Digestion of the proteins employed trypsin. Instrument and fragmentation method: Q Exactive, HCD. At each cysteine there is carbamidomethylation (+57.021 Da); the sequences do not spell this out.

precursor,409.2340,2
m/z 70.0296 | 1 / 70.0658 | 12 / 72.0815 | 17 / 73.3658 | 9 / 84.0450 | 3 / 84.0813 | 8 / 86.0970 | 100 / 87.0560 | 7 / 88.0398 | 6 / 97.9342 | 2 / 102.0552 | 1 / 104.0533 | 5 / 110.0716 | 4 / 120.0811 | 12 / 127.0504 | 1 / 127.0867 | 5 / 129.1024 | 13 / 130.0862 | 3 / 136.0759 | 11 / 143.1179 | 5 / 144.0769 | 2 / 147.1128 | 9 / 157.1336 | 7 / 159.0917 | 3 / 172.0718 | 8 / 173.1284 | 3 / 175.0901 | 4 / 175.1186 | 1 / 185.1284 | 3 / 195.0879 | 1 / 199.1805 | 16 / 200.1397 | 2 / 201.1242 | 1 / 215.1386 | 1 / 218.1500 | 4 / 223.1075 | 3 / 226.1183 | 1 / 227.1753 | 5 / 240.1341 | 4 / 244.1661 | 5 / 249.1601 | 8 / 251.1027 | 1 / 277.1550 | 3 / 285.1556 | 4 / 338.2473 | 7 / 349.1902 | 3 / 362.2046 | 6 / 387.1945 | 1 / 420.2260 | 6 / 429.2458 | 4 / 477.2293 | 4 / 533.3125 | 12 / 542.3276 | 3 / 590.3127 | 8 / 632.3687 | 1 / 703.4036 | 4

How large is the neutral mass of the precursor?
(m/z − 1.00728) × 2 = 816.453 Da.

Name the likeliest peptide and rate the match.
1) NGIIAMAK [0.99]

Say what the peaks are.
86.0970 -> L/I immonium, 199.1805 -> internal II-CO, 129.1024 -> y1-H2O, 533.3125 -> y5, 147.1128 -> y1, 172.0718 -> b2, 84.0813 -> K-NH3 immonium, 87.0560 -> a1, 157.1336 -> internal IA-CO, 420.2260 -> y4, 227.1753 -> internal II, 104.0533 -> M immonium, 218.1500 -> y2, 285.1556 -> b3, 130.0862 -> y1-NH3, 185.1284 -> internal IA, 349.1902 -> y3, 200.1397 -> y2-H2O, 144.0769 -> a2, 201.1242 -> y2-NH3

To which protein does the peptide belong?
Peptidase M14 domain-containing protein (NEMVEDRAFT_v1g98336, A7RYY0), residues 385 to 392.

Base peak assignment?
m/z: 86.0970 | Ion: L/I immonium | Description: the immonium ion of leucine or isoleucine